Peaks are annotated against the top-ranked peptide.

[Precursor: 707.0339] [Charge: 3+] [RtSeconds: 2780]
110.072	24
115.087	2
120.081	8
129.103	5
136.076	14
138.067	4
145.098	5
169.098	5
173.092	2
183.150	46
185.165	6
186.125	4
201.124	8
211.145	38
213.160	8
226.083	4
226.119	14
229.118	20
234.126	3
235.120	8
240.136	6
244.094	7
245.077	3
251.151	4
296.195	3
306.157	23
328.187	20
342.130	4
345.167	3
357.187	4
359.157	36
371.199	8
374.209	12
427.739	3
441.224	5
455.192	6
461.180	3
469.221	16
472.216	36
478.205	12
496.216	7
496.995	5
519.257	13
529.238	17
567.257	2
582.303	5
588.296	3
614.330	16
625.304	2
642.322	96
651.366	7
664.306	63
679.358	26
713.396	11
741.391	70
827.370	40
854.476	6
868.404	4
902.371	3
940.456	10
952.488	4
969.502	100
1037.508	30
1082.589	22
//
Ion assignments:
m/z 110.072: immonium H
m/z 136.076: immonium Y
m/z 169.098: PA internal
m/z 183.150: LP-CO internal
m/z 185.165: IV-CO internal
m/z 201.124: LD-CO internal
m/z 211.145: LP internal
m/z 213.160: IV internal
m/z 226.119: PQ internal
m/z 229.118: LD internal
m/z 235.120: HP internal
m/z 244.094: y2-H2O
m/z 245.077: y2-NH3
m/z 306.157: PAH internal
m/z 328.187: VLD internal
m/z 342.130: y3-NH3
m/z 357.187: b3
m/z 359.157: y3
m/z 371.199: b7²⁺
m/z 374.209: PLY internal
m/z 427.739: b8²⁺
m/z 455.192: b4-NH3
m/z 469.221: YPAH internal
m/z 472.216: b4
m/z 478.205: y4-H2O
m/z 496.216: y4
m/z 519.257: y9²⁺
m/z 529.238: b5
m/z 567.257: y5
m/z 614.330: a6
m/z 642.322: b6
m/z 664.306: y6
m/z 679.358: PLYPAH internal
m/z 713.396: a7
m/z 741.391: b7
m/z 827.370: y7
m/z 854.476: b8
m/z 940.456: y8
m/z 969.502: b9
m/z 1037.508: y9
m/z 1082.589: b10
Proposed peptide: RAEDGIVLDLPLYPAHPQD
Probability: 0.99
Error: +2.5 ppm
Species: Homo sapiens

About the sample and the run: The specimen is from Homo sapiens. The technique used to fragment the peptides was HCD.